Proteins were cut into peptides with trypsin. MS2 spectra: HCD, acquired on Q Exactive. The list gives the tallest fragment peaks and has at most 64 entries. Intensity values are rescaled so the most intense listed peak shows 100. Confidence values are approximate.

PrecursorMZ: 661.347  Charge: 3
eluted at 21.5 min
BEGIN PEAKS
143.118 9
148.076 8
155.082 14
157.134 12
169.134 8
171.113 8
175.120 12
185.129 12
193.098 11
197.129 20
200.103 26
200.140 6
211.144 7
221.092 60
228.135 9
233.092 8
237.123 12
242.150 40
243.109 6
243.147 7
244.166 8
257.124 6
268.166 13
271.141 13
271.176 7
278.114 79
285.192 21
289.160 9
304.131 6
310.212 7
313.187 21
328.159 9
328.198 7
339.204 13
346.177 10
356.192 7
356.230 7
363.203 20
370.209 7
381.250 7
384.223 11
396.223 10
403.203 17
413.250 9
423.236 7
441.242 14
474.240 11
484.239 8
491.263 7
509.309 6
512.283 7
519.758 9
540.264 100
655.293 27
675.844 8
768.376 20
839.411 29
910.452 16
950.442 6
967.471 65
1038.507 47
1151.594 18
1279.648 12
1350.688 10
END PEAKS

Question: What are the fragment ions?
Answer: 175.120 [y1], 289.160 [y2], 403.203 [y3], 540.264 [y4], 655.293 [y5], 768.376 [y6], 839.411 [y7], 910.452 [y8], 967.471 [y9], 484.239 [y9(2+)], 1038.507 [y10], 519.758 [y10(2+)], 1151.594 [y11], 1279.648 [y13], 1350.688 [y14], 675.844 [y14(2+)], 221.092 [b2], 278.114 [b3], 950.442 [y9-17], 193.098 [a2], 143.118 [internal GL-28], 157.134 [internal AL-28], 171.113 [internal GL], 185.129 [internal AL], 200.103 [internal AGA], 228.135 [internal GGL], 242.150 [internal LGA], 271.141 [internal AGAA], 313.187 [internal GALA]

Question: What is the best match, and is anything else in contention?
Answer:
#1 YGGLGALAGALAGAAIDHNNR	secure